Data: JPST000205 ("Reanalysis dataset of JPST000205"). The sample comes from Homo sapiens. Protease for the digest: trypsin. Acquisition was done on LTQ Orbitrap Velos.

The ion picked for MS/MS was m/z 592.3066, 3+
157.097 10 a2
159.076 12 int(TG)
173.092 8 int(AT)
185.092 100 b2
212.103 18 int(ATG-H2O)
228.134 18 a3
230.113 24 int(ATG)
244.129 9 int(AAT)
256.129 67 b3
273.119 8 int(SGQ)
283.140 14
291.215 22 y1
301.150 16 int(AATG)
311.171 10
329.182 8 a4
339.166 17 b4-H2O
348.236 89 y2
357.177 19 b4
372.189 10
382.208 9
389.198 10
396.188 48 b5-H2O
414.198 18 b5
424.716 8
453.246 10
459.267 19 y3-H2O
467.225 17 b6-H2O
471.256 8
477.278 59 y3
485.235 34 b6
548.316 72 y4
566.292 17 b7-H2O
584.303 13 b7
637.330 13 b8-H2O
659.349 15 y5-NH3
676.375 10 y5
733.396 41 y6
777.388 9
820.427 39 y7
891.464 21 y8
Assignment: [+42.0106]-AAATGAVAASAASGQAEGK[+144.1021]
ID confidence: high
Modified residues: acetylation on the N-terminus and an iTRAQ 4-plex tag on K19 | Elemental formula: C70[13C]3H123N22[15N]O28 | Calculated mass: 1773.8979 Da | Precursor mass error: +0.0 ppm | Intensity explained: 91% | Bond coverage: 14 of 18 | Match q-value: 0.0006 | Measured neutral mass: 1773.898 Da | Residues the ladder does not order: A1-A2, A8-A11